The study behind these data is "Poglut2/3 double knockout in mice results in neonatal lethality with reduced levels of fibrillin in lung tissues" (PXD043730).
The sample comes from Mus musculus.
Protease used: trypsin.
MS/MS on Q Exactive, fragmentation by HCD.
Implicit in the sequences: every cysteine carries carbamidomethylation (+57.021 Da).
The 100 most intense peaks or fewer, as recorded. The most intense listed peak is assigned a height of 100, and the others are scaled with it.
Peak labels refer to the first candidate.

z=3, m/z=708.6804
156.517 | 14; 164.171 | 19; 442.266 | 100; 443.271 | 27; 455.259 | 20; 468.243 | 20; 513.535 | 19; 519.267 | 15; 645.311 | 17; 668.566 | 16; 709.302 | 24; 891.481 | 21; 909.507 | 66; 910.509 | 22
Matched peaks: 442.266 (y4), 909.507 (y8), 455.259 (y8(2+)), 891.481 (y8-18), 468.243 (int PELQ), 443.271 (y4 M+1), 910.509 (y8 M+1)
Call: FTTM(ox)MVTLNCPELQPPTK
Assignment confidence: speculative
Close rivals: FTTMM(ox)VTLNCPELQPPTK - speculative
Same sequence; the site is what is uncertain.
Measured neutral mass: 2123.019 Da